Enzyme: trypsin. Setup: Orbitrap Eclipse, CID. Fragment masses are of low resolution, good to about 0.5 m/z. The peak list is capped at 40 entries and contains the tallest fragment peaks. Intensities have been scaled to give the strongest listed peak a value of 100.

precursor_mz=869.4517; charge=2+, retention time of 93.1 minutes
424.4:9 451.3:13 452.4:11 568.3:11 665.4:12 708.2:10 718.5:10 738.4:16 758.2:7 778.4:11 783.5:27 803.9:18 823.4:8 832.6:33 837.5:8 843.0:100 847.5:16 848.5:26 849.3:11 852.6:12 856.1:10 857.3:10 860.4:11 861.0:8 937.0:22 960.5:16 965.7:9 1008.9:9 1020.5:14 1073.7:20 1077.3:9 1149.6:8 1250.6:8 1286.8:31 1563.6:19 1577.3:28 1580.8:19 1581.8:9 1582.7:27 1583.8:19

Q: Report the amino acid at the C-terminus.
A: Arginine, written R.

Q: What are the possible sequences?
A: [TMTpro]-FHEEILPMFDR
Conf.: firm
Alternative assignments: n/a

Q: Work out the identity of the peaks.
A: {"a1": 424.4, "y4": 568.3, "y5": 665.4, "b3": 718.5, "y6": 778.4, "b4": 847.5, "parent-H2O++": 860.4, "b5": 960.5, "y8": 1020.5, "b6": 1073.7, "y9": 1149.6, "y10": 1286.8, "b10": 1563.6}

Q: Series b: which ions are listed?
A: b3, b4, b5, b6 and b10.

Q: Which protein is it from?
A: Rod cGMP-specific 3',5'-cyclic phosphodiesterase subunit beta (Pde6b, P23440), residues 789 to 799.

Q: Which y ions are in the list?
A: y4, y5, y6, y8, y9 and y10.